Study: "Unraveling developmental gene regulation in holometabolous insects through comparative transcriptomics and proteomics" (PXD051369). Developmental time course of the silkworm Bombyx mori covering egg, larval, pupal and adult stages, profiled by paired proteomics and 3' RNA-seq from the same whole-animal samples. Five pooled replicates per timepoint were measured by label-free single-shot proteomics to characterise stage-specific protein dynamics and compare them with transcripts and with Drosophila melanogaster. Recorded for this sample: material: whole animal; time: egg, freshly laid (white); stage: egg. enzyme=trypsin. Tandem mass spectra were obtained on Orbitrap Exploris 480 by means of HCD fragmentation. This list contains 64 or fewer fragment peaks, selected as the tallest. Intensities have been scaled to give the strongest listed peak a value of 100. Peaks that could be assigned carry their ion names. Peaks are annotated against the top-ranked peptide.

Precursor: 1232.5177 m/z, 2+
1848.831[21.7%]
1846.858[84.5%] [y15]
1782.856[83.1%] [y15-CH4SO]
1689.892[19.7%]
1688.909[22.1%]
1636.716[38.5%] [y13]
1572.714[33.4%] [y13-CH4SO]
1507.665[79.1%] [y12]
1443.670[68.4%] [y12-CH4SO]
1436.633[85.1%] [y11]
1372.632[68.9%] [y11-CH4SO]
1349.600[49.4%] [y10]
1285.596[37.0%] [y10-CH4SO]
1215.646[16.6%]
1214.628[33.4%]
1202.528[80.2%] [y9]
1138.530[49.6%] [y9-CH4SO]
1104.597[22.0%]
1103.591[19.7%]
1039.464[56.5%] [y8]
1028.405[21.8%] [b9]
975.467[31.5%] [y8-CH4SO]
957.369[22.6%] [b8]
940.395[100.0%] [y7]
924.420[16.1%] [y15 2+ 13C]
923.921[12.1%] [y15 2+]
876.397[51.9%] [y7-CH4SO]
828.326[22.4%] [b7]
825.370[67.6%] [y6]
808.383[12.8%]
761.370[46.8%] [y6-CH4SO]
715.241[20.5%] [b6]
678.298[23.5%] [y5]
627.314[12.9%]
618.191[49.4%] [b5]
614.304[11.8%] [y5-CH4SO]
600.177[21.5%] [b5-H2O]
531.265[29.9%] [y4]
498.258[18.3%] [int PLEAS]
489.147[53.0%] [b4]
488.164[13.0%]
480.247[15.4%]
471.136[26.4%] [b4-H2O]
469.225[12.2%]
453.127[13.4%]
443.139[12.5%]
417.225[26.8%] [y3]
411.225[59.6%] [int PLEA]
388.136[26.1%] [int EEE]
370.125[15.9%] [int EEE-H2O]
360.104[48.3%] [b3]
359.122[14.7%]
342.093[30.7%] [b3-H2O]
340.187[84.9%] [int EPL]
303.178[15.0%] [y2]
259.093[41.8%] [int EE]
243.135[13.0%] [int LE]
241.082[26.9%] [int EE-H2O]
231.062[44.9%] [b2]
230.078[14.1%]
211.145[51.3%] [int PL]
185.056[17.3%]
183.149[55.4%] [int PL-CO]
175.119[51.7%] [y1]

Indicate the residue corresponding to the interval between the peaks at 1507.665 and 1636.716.
The distance between the peaks is 129.051, which fits the residue mass of glutamate (E), 129.043.

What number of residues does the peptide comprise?
It contains 20 residues.

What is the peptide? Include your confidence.
1) N[Deamidated]DEEEPLEASFYVDFM[Oxidation]NNQR, probability 0.98

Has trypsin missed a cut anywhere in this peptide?
No, none.

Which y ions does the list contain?
y1, y2, y3, y4, y5, y6, y7, y8, y9, y10, y11, y12, y13 and y15.

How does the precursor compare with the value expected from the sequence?
Compared with the calculated m/z (1232.5159), the error amounts to +1.5 ppm.